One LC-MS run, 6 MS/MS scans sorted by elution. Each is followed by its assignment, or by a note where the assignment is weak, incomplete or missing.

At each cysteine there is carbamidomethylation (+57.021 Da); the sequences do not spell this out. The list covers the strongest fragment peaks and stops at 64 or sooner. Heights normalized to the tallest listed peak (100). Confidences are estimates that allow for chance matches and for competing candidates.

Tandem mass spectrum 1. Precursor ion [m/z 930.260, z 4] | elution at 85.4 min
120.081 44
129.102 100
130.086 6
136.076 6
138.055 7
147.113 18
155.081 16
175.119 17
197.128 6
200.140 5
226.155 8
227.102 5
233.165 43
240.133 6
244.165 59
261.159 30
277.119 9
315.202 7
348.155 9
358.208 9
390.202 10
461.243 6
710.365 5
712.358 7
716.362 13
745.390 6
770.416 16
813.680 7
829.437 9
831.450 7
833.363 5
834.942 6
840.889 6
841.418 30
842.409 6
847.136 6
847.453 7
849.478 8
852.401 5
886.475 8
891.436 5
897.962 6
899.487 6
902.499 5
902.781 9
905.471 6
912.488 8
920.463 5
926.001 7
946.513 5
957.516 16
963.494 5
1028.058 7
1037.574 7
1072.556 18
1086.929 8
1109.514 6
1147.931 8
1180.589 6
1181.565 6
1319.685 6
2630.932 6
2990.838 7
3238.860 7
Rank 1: IFEAFKLTDDVKKEKEKEPEKLDKLENSAAPK
Reliability: 0.90
Alternatives: none close
Matched peaks:
| m/z | ion |
|---|---|
| 129.10 | y1-H2O |
| 244.17 | y2 |
| 120.08 | imm(F) |
| 233.17 | a2 |
| 261.16 | b2 |
| 147.11 | y1 |
| 1072.56 | y10 |
| 770.42 | y14(2+) |
| 716.36 | y7 |
| 390.20 | b3 |
| 348.16 | internal FEA |
| 829.44 | y8 |
| 277.12 | internal FE |
| 849.48 | b7 |
| 226.16 | y2-H2O |
| 926.00 | precursor-NH3(4+) |
| 315.20 | y3 |
| 1037.57 | y27(3+) |
| 240.13 | internal AAP |
| 130.09 | y1-NH3 |
| 1180.59 | b10 |
| 834.94 | y15(2+) |
| 461.24 | b4 |
| 963.49 | y17(2+) |
| 227.10 | internal EP |

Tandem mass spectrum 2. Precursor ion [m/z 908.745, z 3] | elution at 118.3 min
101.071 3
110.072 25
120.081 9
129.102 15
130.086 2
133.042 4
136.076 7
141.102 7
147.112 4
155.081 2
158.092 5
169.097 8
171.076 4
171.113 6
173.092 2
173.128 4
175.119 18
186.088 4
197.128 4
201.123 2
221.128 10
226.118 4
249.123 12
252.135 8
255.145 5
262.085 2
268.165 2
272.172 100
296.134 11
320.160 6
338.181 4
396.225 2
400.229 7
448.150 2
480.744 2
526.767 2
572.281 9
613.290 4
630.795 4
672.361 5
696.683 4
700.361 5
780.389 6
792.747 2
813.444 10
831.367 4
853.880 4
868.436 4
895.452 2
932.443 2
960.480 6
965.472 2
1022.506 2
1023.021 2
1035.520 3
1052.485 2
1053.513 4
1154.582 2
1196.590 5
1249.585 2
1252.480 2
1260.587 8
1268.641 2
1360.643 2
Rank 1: TAERELLM[+15.9949]NADVICCTCVGAGDPR
Reliability: 0.90
Alternatives: none close
Matched peaks:
| m/z | ion |
|---|---|
| 272.17 | y2 |
| 175.12 | y1 |
| 249.12 | y5-H2O(2+) |
| 813.44 | b7 |
| 572.28 | y6 |
| 1260.59 | b11 |
| 960.48 | b8 |
| 700.36 | b6 |
| 158.09 | y1-NH3 |
| 255.15 | y2-NH3 |
| 1196.59 | b11-CH4SO |
| 133.04 | imm(C(cam)) |
| 630.80 | b11(2+) |
| 186.09 | internal NA |
| 831.37 | y8 |
| 262.09 | internal M[+15.9949]N |
| 480.74 | b8(2+) |
| 448.15 | internal M[+15.9949]NAD |
| 155.08 | b2-H2O |
| 173.09 | b2 |
| 1252.48 | y11 |

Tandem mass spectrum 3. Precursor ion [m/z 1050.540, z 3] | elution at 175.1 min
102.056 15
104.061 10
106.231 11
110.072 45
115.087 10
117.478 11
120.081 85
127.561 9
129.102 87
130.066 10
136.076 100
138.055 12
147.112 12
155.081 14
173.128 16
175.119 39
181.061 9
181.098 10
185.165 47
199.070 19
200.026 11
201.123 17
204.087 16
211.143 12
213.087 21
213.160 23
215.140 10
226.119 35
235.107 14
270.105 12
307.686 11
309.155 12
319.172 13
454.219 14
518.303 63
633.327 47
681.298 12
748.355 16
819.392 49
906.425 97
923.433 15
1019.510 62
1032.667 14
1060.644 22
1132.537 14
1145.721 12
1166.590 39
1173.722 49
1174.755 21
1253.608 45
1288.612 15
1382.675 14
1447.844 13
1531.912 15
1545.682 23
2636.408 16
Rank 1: VLSPLRSPPLIGSESAYESFLSADDKASGR
Reliability: 0.90
Alternatives: none close
Matched peaks:
| m/z | ion |
|---|---|
| 136.08 | imm(Y) |
| 906.43 | y9 |
| 120.08 | imm(F) |
| 518.30 | y5 |
| 1019.51 | y10 |
| 819.39 | y8 |
| 1173.72 | b11 |
| 185.17 | a2 |
| 633.33 | y6 |
| 1253.61 | y12 |
| 175.12 | y1 |
| 1166.59 | y11 |
| 213.16 | b2 |
| 1060.64 | b10 |
| 201.12 | internal LS |
| 748.36 | y7 |
| 173.13 | internal LS-CO |
| 102.06 | imm(E) |
| 235.11 | internal AY |
| 319.17 | y3 |
| 211.14 | internal PL |

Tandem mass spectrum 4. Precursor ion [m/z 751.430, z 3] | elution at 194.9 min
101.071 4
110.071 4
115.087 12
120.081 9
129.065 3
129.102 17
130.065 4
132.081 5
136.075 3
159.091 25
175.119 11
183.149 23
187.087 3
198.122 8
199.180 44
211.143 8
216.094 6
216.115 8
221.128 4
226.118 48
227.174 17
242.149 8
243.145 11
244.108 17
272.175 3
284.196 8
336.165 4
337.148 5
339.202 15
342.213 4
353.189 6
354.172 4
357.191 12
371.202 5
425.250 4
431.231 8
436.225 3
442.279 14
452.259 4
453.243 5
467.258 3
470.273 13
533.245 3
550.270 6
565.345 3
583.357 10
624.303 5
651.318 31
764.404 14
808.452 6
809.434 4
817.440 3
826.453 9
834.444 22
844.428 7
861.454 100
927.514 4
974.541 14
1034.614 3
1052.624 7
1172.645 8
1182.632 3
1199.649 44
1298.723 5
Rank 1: LLGWIQNKVPQLPITNFNR at M+1
Reliability: 0.90
Alternatives: none close
Matched peaks:
| m/z | ion |
|---|---|
| 861.45 | y7 |
| 226.12 | internal PQ |
| 199.18 | a2 |
| 1199.65 | y10 |
| 651.32 | y5 |
| 159.09 | imm(W) |
| 183.15 | internal LP-CO |
| 244.11 | internal GW |
| 227.17 | b2 |
| 339.20 | internal PQL |
| 974.54 | y8 |
| 442.28 | a4 |
| 764.40 | y6 |
| 470.27 | b4 |
| 357.19 | internal LGW |
| 175.12 | y1 |
| 243.15 | internal NK |
| 583.36 | b5 |
| 826.45 | y14-NH3(2+) |
| 120.08 | imm(F) |
| 284.20 | b3 |
| 211.14 | internal LP |
| 198.12 | internal PQ-CO |
| 431.23 | y7(2+) |
| 242.15 | internal IQ |
| 844.43 | y7-NH3 |
| 1052.62 | b9 |
| 550.27 | y4 |
| 1298.72 | y11 |
| 371.20 | internal QNK |
| 101.07 | imm(Q) |
| 452.26 | b4-H2O |
| 342.21 | internal NKV |
| 533.25 | y4-NH3 |
| 436.23 | y3 |
| 565.35 | b5-H2O |
| 1182.63 | y10-NH3 |
| 1034.61 | b9-H2O |

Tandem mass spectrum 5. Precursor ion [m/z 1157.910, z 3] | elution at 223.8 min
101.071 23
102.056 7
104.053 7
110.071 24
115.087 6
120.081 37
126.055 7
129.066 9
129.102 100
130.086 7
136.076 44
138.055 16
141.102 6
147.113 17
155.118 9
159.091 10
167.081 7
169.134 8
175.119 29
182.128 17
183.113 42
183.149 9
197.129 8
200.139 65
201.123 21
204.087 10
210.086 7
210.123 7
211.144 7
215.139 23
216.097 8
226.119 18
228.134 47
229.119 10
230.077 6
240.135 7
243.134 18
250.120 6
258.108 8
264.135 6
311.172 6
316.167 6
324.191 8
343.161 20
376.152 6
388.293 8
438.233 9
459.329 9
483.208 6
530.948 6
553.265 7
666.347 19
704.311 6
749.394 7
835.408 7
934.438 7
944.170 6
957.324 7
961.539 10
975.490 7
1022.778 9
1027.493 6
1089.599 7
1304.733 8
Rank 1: QVLDNLTMEKSDLEMQYETLQEELMALKK at M+1
Reliability: 0.60
Alternatives: none close
Matched peaks:
| m/z | ion |
|---|---|
| 129.10 | y1-H2O |
| 200.14 | a2 |
| 228.13 | b2 |
| 136.08 | imm(Y) |
| 101.07 | a1 |
| 343.16 | internal LDN |
| 666.35 | b6-NH3 |
| 147.11 | y1 |
| 961.54 | y8 |
| 459.33 | y4 |
| 438.23 | b4-H2O |
| 324.19 | b3-NH3 |
| 388.29 | y3 |
| 104.05 | imm(M) |
| 130.09 | y1-NH3 |
| 1089.60 | y9 |
| 102.06 | imm(E) |
| 210.12 | b2-H2O |
| 553.27 | b5-NH3 |
| 316.17 | internal LMA |

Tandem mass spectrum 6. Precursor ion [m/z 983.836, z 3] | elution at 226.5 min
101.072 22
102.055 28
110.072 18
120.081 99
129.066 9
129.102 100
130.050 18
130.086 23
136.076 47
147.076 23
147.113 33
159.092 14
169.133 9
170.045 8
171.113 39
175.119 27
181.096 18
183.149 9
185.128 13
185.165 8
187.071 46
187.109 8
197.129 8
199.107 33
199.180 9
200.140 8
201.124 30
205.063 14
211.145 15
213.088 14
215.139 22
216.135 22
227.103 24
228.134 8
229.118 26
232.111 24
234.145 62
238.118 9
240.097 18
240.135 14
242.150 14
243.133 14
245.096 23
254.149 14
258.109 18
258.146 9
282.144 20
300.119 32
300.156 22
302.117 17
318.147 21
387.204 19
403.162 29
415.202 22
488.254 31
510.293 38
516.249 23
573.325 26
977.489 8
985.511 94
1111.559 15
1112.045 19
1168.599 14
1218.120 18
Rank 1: TPM[+15.9949]GIVLDALEQQEEGINRLTDYISK
Reliability: 0.90
Alternatives: none close
Matched peaks:
| m/z | ion |
|---|---|
| 129.10 | y1-H2O |
| 234.15 | y2 |
| 136.08 | imm(Y) |
| 171.11 | a2 |
| 510.29 | y4 |
| 147.11 | y1 |
| 199.11 | b2 |
| 488.25 | a5 |
| 403.16 | b4 |
| 102.06 | imm(E) |
| 130.09 | y1-NH3 |
| 516.25 | b5 |
| 415.20 | internal PM[+15.9949]GI |
| 101.07 | imm(Q) |
| 216.14 | y2-H2O |
| 300.16 | internal LDA |
| 318.15 | a3 |
| 282.14 | b3-CH4SO |
| 181.10 | b2-H2O |
| 302.12 | internal PM[+15.9949]G |
| 1111.56 | y19(2+) |

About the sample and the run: Source organism: Homo sapiens. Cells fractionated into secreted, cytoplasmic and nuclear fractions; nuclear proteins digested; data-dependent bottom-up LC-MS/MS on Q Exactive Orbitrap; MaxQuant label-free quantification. Recorded for this sample: material: primary fibroblasts; treatment: untreated control; extract: nuclear protein fraction; method: LC-MS/MS Q Exactive, data-dependent, label-free. Proteolytic enzyme: trypsin. The method of fragmentation was HCD.